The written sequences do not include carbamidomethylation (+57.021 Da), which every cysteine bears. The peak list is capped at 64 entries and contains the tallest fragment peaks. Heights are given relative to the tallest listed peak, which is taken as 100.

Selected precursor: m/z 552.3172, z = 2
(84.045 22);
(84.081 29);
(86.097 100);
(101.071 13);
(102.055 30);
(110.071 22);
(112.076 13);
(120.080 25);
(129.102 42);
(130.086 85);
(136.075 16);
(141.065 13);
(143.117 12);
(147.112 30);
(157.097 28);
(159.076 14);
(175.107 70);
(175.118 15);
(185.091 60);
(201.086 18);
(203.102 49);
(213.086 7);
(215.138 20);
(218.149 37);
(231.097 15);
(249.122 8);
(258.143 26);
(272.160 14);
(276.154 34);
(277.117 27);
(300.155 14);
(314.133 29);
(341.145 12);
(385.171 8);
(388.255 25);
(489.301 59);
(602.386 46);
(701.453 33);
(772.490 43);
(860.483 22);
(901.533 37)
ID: TTEAVITGIAK
Confidence: 99%
Lower-ranked matches: none close
Modified residues: none
Calculated monoisotopic mass: 1102.6234 Da
Matched intensity: 78%
Bond coverage: 8 of 10
Organism: Bos taurus
Observed mass: 1102.620 Da
Order not shown by the fragments: G8-I9
Matched peaks: immonium E-H2O (84.045), immonium K-NH3 (84.081), immonium L/I (86.097), immonium E (102.055), y1-H2O+ (129.102), y1-NH3+ (130.086), int TG-H2O (141.065), y1+ (147.112), int TG (159.076), a2+ (175.107), b2-H2O+ (185.091), int EA (201.086), b2+ (203.102), int TE-H2O (213.086), int IT (215.138), y2+ (218.149), int TE (231.097), int ITG (272.160), int EAV (300.155), b3-H2O+ (314.133), b4-H2O+ (385.171), y4+ (388.255), y5+ (489.301), y6+ (602.386), y7+ (701.453), y8+ (772.490), y9+ (901.533)

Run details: Source species: Bos taurus. Experimental condition: strain: TBL20 (BL20 infected with Theileria annulata Hissar); material: extracellular vesicles from culture supernatant; treatment: Theileria annulata infection; time: 12 hours conditioning; medium: RPMI with 20% EV-depleted fetal calf serum; extract: ultracentrifugation EV pellet, tryptic digest. Digestion enzyme: trypsin. Instrument for these spectra: Q Exactive.